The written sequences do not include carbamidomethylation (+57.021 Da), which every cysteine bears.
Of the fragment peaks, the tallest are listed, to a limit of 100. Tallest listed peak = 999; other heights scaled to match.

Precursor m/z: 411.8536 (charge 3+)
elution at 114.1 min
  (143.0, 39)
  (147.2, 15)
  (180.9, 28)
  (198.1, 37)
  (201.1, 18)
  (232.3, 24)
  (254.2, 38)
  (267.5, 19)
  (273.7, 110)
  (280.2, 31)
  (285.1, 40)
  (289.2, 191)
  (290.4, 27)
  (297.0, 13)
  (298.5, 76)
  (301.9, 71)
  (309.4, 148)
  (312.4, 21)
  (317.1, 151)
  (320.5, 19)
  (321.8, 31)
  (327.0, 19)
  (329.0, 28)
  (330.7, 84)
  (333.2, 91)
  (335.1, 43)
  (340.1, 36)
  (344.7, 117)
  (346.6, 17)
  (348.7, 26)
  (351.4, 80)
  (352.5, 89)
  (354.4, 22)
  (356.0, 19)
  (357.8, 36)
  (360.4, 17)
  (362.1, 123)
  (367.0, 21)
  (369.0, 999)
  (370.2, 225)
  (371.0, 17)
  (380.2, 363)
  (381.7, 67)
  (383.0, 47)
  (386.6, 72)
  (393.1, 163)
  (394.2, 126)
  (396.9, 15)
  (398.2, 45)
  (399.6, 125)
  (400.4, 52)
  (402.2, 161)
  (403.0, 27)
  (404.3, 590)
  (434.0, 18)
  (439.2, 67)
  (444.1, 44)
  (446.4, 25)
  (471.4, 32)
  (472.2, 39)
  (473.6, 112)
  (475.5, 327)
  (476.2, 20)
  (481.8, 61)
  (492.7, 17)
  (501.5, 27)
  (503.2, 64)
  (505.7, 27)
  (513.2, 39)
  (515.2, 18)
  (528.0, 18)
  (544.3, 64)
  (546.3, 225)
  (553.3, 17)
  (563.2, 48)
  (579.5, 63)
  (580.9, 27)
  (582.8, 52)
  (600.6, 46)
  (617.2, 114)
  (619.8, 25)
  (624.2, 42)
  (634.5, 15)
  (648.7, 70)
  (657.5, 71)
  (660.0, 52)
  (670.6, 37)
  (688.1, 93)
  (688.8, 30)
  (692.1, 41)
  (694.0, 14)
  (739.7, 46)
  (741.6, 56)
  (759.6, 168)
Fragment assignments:
m/z 232.3: y2
m/z 273.7: b7++ or y6++
m/z 289.2: y3
m/z 309.4: y7++ or b8++
m/z 317.1: b4
m/z 344.7: y8++ or b9++
m/z 380.2: y9++ or b10++
m/z 404.3: y4
m/z 473.6: b12++
m/z 475.5: y5
m/z 546.3: y6 or b7
m/z 617.2: b8 or y7
m/z 759.6: y9 or b10
Proposed sequence: GGDSSAAAAAADGGR [99%]
Modifications: none; Molecular formula: C46H76N18O22; Calculated monoisotopic mass: 1232.5382 Da; Matched intensity: 35%; Protein: Major ampullate spidroin 3B variant 3 (MaSp3B3, A0A8X6WIM3); Taxon: Trichonephila clavipes; Measured neutral mass: 1232.539 Da

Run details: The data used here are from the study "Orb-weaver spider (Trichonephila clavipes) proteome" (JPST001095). The sample was obtained from Trichonephila clavipes. Conditions of this sample: material: dragline silk. The protease used was trypsin. Mass spectrometer used: LTQ Orbitrap. MS2 resolution: low (0.5 m/z tolerance).